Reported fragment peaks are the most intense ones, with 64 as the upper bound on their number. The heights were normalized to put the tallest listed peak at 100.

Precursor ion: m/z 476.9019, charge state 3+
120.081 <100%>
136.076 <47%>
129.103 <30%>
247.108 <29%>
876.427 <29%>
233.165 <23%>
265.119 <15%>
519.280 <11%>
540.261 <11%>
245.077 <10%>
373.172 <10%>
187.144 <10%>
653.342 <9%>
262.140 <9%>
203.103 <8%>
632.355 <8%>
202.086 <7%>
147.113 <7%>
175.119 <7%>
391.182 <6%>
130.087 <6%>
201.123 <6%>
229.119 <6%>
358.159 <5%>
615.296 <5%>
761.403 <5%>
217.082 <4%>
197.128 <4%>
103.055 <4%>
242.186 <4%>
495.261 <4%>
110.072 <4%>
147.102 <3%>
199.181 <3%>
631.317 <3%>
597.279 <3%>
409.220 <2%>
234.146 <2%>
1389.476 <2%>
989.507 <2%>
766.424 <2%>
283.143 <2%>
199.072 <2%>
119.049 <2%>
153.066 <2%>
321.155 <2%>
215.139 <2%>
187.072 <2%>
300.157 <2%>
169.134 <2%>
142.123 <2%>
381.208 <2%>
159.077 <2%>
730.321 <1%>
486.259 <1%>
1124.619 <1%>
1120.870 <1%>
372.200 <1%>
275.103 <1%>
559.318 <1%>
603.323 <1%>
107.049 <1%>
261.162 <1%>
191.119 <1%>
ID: EYFIDELKEDK (99%)
Mods: none
Monoisotopic mass: 1427.6820 Da
Mass error: +1.3 ppm
Intensity explained: 71%
Bond coverage: 8 of 10
Protein: Trigger factor (tig, S5ZTX2)
Position in protein: 417-427
Observed mass: 1427.684 Da
Order taken from the database: E1-F3
Annotation:
y1 147.113
y2 262.140
y3 391.182
y4 519.280
y5 632.355
y6 761.403
y6^2 381.208
y7 876.427
y8 989.507
y8^2 495.261
y1-H2O 129.103
y1-NH3 130.087
y3-H2O 373.172
y6-H2O^2 372.200
y8-H2O^2 486.259
b2-H2O 275.103
a2 265.119
internal ID-CO 201.123
internal DE-CO 217.082
internal ID 229.119
internal FI-CO 233.165
internal LK 242.186
internal DE 245.077
internal FI 261.162
internal IDE 358.159
immonium F 120.081
immonium Y 136.076
Apparently also in the isolation window: ADLLMAYR, 2+, precursor 476.75. Ions: y1 175.119, b2 187.072, b3 300.157, y3 409.220, y4 540.261, y5 653.342, y6 766.424

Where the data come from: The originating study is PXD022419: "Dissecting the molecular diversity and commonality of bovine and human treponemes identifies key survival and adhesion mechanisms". Sample conditions: organism: Treponema pedis; material: cell pellet. Protease: trypsin. Spectra from Q Exactive.